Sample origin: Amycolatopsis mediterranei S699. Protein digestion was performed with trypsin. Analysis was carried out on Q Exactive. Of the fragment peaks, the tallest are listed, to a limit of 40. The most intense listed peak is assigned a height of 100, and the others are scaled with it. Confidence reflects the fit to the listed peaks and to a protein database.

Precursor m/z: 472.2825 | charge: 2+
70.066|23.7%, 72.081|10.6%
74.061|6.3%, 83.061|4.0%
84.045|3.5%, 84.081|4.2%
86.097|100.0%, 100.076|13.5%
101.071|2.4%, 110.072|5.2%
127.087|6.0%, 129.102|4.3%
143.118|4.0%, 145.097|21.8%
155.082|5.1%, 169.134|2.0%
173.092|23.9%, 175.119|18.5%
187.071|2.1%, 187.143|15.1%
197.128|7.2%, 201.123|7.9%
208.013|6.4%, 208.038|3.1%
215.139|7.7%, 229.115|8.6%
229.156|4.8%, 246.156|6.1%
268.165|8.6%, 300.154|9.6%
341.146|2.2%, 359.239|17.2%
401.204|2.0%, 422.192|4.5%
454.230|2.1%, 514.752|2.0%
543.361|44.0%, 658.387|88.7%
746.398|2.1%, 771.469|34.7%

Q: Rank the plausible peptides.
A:
1) ATIDALIAR (confidence 0.99)

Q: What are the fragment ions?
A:
- Imm-T, 74.06
- Imm-L/I, 86.10
- a2, 145.10
- b2-H2O, 155.08
- b2, 173.09
- y1, 175.12
- int(DA), 187.07
- int(TI-CO), 187.14
- int(TI-H2O), 197.13
- int(TI), 215.14
- y2, 246.16
- b3-H2O, 268.17
- int(IDA), 300.15
- y3, 359.24
- b4, 401.20
- b5-H2O, 454.23
- y5, 543.36
- y6, 658.39
- y7, 771.47

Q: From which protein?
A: HEPN domain-containing protein (RAM_41340, A0A9R0P5T4), residues 9 to 17.